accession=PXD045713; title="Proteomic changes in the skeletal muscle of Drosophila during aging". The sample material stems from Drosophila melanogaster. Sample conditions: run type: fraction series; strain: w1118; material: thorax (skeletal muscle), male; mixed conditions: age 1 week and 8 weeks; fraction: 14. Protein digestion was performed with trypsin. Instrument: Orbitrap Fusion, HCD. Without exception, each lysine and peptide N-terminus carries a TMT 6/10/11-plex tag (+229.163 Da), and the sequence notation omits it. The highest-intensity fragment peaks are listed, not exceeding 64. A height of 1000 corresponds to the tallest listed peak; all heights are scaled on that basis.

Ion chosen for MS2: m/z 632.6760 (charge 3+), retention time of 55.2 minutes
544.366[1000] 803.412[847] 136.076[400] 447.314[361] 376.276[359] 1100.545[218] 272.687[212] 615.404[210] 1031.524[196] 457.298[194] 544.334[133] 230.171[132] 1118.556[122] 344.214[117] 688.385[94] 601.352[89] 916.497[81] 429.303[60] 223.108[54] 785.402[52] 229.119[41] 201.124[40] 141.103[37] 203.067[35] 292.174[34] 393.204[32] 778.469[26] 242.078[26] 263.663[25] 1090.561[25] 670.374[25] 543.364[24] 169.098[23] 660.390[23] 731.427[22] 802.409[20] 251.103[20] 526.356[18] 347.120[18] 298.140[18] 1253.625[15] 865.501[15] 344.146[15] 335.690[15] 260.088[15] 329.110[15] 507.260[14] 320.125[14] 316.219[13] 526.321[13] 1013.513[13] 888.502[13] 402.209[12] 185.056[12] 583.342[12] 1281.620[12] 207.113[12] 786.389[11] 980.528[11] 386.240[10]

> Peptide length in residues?
Number of residues: 14.

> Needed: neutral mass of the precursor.
The value is 1895.006 Da, the product of (m/z − 1.00728) and 3.

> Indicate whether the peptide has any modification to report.
Modifications to report: none.

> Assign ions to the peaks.
376.276 = y1+ | 447.314 = y2+ | 544.366 = y3+ | 272.687 = y3++ | 615.404 = y4+ | 778.469 = y5+ | 865.501 = y6+ | 980.528 = y7+ | 344.214 = b1+ | 457.298 = b2+ | 544.334 = b3+ | 601.352 = b4+ | 688.385 = b5+ | 803.412 = b6+ | 916.497 = b7+ | 1031.524 = b8+ | 1118.556 = b9+ | 1281.620 = b10+ | 526.356 = y3-H2O+ | 526.321 = b3-H2O+ | 583.342 = b4-H2O+ | 670.374 = b5-H2O+ | 785.402 = b6-H2O+ | 786.389 = b6-NH3+ | 1013.513 = b8-H2O+ | 1100.545 = b9-H2O+ | 316.219 = a1+ | 429.303 = a2+ | 660.390 = a5+ | 888.502 = a7+ | 1090.561 = a9+ | 1253.625 = a10+ | 141.103 = internal AP-CO | 169.098 = internal AP | 185.056 = internal SD-H2O | 201.124 = internal IS | 203.067 = internal SD | 223.108 = internal SY-CO | 229.119 = internal DI | 242.078 = internal GSD-H2O | 251.103 = internal SY | 260.088 = internal GSD | 344.146 = internal DID | 347.120 = internal SGSD | 136.076 = immonium Y | 230.171 = cleaved tag

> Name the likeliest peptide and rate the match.
NISGSDIDSYAPAK (0.99)

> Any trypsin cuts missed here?
Missed sites: 0.